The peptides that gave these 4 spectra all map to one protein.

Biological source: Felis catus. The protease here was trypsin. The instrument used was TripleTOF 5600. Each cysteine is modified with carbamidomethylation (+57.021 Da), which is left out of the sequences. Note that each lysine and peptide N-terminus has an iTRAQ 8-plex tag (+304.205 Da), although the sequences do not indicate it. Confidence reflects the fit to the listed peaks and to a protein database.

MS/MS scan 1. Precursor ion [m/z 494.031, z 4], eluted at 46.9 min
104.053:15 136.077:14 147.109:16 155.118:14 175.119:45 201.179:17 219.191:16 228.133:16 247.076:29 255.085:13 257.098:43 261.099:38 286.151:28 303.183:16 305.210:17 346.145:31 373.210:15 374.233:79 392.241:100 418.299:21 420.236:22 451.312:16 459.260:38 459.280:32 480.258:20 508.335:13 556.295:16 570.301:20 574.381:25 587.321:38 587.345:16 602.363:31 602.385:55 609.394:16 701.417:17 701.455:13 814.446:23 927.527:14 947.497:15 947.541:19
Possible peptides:
#1 SPLVMDVLNIQGVQR (0.99)
Interpreted peaks: [(104.053, "imm(M)"), (175.119, "y1"), (228.133, "int LN"), (286.151, "y2-NH3"), (303.183, "y2"), (305.210, "cleaved tag"), (392.241, "b1"), (459.260, "y4"), (570.301, "y5-NH3"), (574.381, "a3"), (587.321, "y5"), (602.385, "b3"), (701.455, "b4"), (814.446, "y7"), (927.527, "y8"), (947.497, "b6")]

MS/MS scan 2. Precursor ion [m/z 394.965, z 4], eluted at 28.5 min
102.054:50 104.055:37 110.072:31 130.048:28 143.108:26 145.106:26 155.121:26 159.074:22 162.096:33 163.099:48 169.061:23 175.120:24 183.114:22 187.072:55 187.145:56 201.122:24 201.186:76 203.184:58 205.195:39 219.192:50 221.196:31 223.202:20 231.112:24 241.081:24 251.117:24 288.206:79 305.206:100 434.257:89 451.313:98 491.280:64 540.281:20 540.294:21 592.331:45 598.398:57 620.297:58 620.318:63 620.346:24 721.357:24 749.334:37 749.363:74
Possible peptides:
#1 EGEEVMFK (0.99)
Interpreted peaks: [(104.055, "imm(M)"), (434.257, "b1"), (451.313, "y1"), (491.280, "b2"), (592.331, "a3"), (598.398, "y2"), (620.318, "b3"), (749.363, "b4")]

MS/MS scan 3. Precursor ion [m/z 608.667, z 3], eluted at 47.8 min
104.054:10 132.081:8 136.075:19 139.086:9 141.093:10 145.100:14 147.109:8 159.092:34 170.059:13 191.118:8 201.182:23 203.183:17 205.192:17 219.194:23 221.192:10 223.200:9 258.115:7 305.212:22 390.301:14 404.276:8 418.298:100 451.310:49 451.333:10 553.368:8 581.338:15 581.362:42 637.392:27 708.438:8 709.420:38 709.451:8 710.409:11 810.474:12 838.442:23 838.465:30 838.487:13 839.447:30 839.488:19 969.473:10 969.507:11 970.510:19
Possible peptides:
#1 LYQEMFAWK (0.99)
Interpreted peaks: [(104.054, "imm(M)"), (136.075, "imm(Y)"), (159.092, "imm(W)"), (305.212, "cleaved tag"), (390.301, "a1"), (418.298, "b1"), (553.368, "a2"), (581.362, "b2"), (637.392, "y2"), (708.438, "y3"), (709.420, "b3"), (810.474, "a4"), (838.465, "b4"), (838.487, "y4-NH3"), (969.507, "b5")]

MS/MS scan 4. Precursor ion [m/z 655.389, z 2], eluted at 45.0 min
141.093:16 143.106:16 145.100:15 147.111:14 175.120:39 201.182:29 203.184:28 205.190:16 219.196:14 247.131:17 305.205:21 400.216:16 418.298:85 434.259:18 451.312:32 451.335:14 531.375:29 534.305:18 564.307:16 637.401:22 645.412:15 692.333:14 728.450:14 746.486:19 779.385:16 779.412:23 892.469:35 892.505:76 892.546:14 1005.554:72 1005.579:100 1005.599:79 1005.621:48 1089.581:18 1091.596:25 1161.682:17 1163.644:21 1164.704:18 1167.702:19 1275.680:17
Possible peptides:
#1 LLNTFLER (0.95)
Interpreted peaks: [(175.120, "y1"), (400.216, "y3-NH3"), (418.298, "b1"), (531.375, "b2"), (564.307, "y4"), (645.412, "b3"), (728.450, "b4-H2O"), (746.486, "b4"), (779.412, "y6"), (892.505, "y7")]

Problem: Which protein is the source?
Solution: AAA+ ATPase domain-containing protein (DYNC1H1, A0ABI7XU61).